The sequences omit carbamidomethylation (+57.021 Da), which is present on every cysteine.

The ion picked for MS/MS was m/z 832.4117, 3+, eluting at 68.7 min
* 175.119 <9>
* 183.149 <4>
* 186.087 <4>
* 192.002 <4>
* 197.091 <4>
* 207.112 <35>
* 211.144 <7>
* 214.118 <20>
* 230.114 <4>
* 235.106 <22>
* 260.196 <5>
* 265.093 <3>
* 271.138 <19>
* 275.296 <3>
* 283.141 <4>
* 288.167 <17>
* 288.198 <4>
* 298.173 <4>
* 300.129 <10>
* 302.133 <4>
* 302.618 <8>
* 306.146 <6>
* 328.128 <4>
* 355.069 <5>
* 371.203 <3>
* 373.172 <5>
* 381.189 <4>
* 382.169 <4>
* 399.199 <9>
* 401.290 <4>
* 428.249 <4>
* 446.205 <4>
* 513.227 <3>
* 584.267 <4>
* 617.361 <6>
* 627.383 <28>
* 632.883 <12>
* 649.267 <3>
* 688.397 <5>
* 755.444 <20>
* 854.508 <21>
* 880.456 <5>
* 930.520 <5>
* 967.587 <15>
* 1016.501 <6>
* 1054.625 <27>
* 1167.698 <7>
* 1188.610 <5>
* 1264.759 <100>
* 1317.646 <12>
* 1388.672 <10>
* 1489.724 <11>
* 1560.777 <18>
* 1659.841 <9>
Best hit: AYASAASDVVATAEEEVDVNKDLK
Estimated probability: 99%
Mods: none
Mass error: +2.3 ppm
Share of listed intensity explained: 29%
Bond coverage: 12 of 23
Organism: Aspergillus brasiliensis
Measured neutral mass: 2494.213 Da
Order not shown by the fragments: A1-Y2, S4-A5, A6-V9, V17-V19, N20-D22, L23-K24
Matched peaks: 207.112: a(2) | 230.114: ASA internal | 235.106: b(2) | 260.196: y(2) | 302.133: SDV internal | 306.146: b(3) | 373.172: ASDV internal | 446.205: b(5)-H2O | 617.361: y(5) | 930.520: y(8) | 1016.501: y(19)++ | 1188.610: y(10) | 1317.646: y(11) | 1388.672: y(12) | 1489.724: y(13) | 1560.777: y(14) | 1659.841: y(15)
Further peaks fit a co-eluting peptide: VNGQPLSLVQPEILR, 2+, precursor 831.98. Ions: 175.119: y(1) | 214.118: b(2) | 271.138: b(3) | 399.199: b(4) | 627.383: y(5) | 854.508: y(7) | 967.587: y(8) | 1054.625: y(9) | 1167.698: y(10) | 1264.759: y(11)

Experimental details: Sample from Aspergillus brasiliensis CBS 101740. Proteins were cut into peptides with trypsin. Instrument: Q Exactive HF.